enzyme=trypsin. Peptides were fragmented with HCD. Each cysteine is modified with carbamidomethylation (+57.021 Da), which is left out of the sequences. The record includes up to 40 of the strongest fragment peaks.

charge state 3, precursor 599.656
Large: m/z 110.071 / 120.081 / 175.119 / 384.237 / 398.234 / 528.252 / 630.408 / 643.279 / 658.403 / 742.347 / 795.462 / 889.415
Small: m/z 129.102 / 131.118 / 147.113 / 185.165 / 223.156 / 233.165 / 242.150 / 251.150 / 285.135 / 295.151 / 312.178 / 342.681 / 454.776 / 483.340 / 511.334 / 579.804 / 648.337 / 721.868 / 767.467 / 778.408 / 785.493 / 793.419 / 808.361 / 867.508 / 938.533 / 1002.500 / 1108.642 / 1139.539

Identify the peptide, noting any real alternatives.
1. RLQLFHLFVDSEHR (0.99)

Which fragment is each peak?
658.403 b5 | 398.234 b6^2 | 889.415 y7 | 110.071 Imm-H | 742.347 y6 | 120.081 Imm-F | 795.462 b6 | 528.252 y4 | 630.408 a5 | 643.279 y5 | 175.119 y1 | 312.178 y2 | 1002.500 y8 | 511.334 b4 | 454.776 b7^2 | 242.150 internal LQ | 767.467 a6 | 483.340 a4 | 285.135 internal FH | 251.150 internal HL | 295.151 y2-NH3 | 223.156 internal HL-CO

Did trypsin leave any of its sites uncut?
Yes: after R1 (1 in all).

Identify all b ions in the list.
b4, b5, b6 and b7.